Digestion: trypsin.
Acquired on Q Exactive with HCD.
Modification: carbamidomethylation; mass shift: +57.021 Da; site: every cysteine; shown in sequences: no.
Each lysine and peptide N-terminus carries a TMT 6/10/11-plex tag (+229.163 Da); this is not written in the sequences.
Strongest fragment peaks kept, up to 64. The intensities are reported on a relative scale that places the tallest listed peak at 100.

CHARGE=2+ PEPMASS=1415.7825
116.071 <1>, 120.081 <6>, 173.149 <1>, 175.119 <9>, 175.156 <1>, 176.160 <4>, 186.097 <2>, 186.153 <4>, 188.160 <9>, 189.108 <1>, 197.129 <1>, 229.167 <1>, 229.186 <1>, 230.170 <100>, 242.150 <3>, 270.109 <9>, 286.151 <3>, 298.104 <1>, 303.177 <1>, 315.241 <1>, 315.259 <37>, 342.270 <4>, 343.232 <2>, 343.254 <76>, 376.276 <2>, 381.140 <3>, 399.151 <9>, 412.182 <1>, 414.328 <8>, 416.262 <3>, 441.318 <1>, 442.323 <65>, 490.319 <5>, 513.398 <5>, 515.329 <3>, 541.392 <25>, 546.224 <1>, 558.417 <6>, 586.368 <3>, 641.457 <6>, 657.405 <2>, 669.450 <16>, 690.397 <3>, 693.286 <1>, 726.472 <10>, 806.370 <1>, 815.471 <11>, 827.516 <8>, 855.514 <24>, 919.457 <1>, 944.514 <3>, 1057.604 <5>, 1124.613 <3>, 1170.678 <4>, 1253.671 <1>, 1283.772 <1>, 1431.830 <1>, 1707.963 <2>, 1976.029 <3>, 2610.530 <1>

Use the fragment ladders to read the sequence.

With a charge of 2+, the precursor at m/z 1415.7825 amounts to 2829.550 Da as a neutral molecule.

y ladder from the C-terminus, baseline water + proton = 19.018:
y1 175.119: +156.101 = R
y2 303.177: +128.058 = Q
y3 416.262: +113.085 = L/I
y4 515.329: +99.067 = V
y5 586.368: +71.039 = A
y6 657.405: +71.037 = A
y8 815.471: +158.066 = a mass that would fit A + S, or G + T
y9 944.514: +129.043 = E
y10 1057.604: +113.090 = L/I
y11 1170.678: +113.074 = L/I
y12 1283.772: +113.094 = L/I
Final y -> MH+: 1546.79 = a gap that this step does not resolve

The b ladder begins at 1.007 (a proton) and is read from the N-terminus:
b1 343.254: +342.247 = L/I with the terminal +229.16
b2 442.323: +99.069 = V
b3 541.392: +99.069 = V
b4 669.450: +128.058 = Q
b5 726.472: +57.022 = G
b6 855.514: +129.042 = E
b(n) 1124.613: +269.099 = a gap that this step does not resolve
b(n) 1253.671: +129.058 = E

Joining the ladders at b 1253.671 and y 1283.772: 294.12 = a mass that would fit F + F, or F + M(+15.99), or M + Y

That gives LVVQGE<gap 269.099>E<gap 294.12>LLLE<gap 158.066>AAVLQR; these steps do not settle the rest. Mass does not tell L from I, so L stands for either.

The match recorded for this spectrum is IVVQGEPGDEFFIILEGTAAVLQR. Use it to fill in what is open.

PGD weighs 269.101, for the gap of 269.099.
FF weighs 294.137, for the gap of 294.12.
GT weighs 158.069, for the gap of 158.066.
The whole peptide comes to 2829.548 Da, against 2829.550 measured.

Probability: 99%
Fragment assignments: 175.12 = y1 | 303.18 = y2 | 416.26 = y3 | 515.33 = y4 | 586.37 = y5 | 657.41 = y6 | 815.47 = y8 | 944.51 = y9 | 1057.60 = y10 | 1170.68 = y11 | 1283.77 = y12 | 1976.03 = y18 | 343.25 = b1 | 442.32 = b2 | 541.39 = b3 | 669.45 = b4 | 726.47 = b5 | 855.51 = b6 | 1124.61 = b9 | 1253.67 = b10 | 286.15 = y2-NH3 | 315.26 = a1 | 414.33 = a2 | 513.40 = a3 | 641.46 = a4 | 827.52 = a6 | 242.15 = int LQ | 270.11 = int PGD | 399.15 = int EPGD | 412.18 = int QGEP | 546.22 = int PGDEF | 693.29 = int PGDEFF | 120.08 = immonium F | 230.17 = intact tag